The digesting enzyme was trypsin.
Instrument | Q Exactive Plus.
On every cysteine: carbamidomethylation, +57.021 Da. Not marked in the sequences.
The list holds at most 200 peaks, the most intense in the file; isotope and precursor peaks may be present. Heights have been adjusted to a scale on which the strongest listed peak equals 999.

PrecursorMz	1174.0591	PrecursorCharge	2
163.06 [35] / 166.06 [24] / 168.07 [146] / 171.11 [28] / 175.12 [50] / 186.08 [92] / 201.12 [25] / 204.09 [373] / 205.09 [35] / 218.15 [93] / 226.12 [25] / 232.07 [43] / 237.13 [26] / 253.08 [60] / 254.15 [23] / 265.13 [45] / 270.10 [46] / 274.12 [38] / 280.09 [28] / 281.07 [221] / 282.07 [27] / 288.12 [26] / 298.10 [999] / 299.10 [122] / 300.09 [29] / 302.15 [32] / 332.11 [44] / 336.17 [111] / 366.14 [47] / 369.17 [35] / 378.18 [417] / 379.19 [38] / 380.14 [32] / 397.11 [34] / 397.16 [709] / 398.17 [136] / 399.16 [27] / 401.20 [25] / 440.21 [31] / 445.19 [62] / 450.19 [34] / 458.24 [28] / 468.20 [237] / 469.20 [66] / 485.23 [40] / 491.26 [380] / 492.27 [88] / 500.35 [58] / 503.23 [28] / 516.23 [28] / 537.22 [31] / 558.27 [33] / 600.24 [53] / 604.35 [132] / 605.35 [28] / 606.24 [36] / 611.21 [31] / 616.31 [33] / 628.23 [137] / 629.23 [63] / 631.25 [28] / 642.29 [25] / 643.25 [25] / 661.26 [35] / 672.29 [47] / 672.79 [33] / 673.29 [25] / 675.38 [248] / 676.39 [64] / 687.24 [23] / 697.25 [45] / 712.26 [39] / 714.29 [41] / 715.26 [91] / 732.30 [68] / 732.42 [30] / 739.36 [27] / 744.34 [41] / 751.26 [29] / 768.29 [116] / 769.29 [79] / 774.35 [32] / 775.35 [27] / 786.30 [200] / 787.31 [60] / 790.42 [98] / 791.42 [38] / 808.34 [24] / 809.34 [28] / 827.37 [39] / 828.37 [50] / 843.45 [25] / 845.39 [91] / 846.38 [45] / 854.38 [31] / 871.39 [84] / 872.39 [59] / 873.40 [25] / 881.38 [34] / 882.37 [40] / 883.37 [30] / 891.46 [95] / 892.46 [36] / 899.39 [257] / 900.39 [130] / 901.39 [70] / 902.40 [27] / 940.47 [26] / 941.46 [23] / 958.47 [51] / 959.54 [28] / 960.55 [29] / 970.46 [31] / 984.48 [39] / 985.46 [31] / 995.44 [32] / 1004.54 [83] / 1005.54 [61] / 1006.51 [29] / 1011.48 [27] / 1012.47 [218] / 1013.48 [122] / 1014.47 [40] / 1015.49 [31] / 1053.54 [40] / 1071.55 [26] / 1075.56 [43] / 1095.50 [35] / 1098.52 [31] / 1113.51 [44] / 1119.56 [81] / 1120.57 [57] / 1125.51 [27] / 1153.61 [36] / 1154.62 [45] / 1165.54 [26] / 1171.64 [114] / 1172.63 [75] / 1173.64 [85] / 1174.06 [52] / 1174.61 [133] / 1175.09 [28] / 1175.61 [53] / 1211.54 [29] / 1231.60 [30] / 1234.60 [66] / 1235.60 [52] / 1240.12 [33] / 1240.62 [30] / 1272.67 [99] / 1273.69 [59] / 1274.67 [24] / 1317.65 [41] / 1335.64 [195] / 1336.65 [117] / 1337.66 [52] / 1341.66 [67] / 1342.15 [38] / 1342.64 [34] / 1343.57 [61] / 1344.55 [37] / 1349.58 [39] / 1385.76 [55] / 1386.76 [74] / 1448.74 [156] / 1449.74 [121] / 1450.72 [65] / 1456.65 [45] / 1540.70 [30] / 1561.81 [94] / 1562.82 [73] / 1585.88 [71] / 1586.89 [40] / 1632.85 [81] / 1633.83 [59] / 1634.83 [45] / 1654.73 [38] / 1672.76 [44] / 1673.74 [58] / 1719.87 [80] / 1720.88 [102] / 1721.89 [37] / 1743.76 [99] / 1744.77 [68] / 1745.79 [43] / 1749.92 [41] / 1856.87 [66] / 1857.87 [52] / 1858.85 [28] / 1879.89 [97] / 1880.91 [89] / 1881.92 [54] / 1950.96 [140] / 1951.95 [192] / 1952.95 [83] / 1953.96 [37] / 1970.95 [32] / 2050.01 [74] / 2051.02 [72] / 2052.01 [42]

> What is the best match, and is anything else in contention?
1. CHVACSALLTDDLTDAIICAK	99%

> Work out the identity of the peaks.
171.11  VA internal
201.12  y2-NH3
218.15  y2
232.07  AC internal
237.13  HV internal
270.10  a2
274.12  IC internal
280.09  b2-H2O
288.12  TDA internal
298.10  b2
299.10  b2 isotope
332.11  TDD internal
369.17  a3
378.18  y3
379.19  y3 isotope
397.16  b3
398.17  b3 isotope
401.20  LTDA internal
440.21  a4
445.19  LTDD internal
450.19  b4-H2O
458.24  AIIC internal
468.20  b4
469.20  b4 isotope
491.26  y4
492.27  y4 isotope
600.24  a5
604.35  y5
605.35  y5 isotope
628.23  b5
629.23  b5 isotope
672.29  b12²⁺
672.79  b12²⁺ isotope
673.29  b12²⁺ 2nd isotope
675.38  y6
676.39  y6 isotope
697.25  b6-H2O
715.26  b6
768.29  b7-H2O
769.29  b7-H2O isotope
786.30  b7
787.31  b7 isotope
790.42  y7
791.42  y7 isotope
871.39  a8
881.38  b8-H2O
891.46  y8
899.39  b8
900.39  b8 isotope
901.39  b8 2nd isotope
902.40  b8 3rd isotope
940.47  y17²⁺
984.48  a9
985.46  b18²⁺
1004.54  y9
1005.54  y9 isotope
1012.47  b9
1013.48  b9 isotope
1095.50  b10-H2O
1113.51  b10
1119.56  y10
1120.57  y10 isotope
1165.54  parent-NH3²⁺
1174.06  parent²⁺
1234.60  y11
1235.60  y11 isotope
1335.64  y12
1336.65  y12 isotope
1337.66  y12 2nd isotope
1343.57  b12
1448.74  y13
1449.74  y13 isotope
1456.65  b13
1561.81  y14
1562.82  y14 isotope
1632.85  y15
1654.73  b15-H2O
1719.87  y16
1720.88  y16 isotope
1721.89  y16 2nd isotope
1743.76  b16
1744.77  b16 isotope
1856.87  b17
1857.87  b17 isotope
1879.89  y17
1880.91  y17 isotope
1881.92  y17 2nd isotope
1950.96  y18
1951.95  y18 isotope
1952.95  y18 2nd isotope
1953.96  y18 3rd isotope
2050.01  y19
2051.02  y19 isotope

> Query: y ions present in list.
y2, y3, y4, y5, y6, y7, y8, y9, y10, y11, y12, y13, y14, y15, y16, y17, y18 and y19.

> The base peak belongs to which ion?
At m/z 298.10 the ion is b2, which denotes the first 2 residues (CH), charge 1+.

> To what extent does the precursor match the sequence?
Using the theoretical m/z of 1174.0582, one obtains an error of +0.8 ppm.

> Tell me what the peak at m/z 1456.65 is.
At m/z 1456.65: b13, corresponding to the first 13 residues (CHVACSALLTDDL), charge 1+.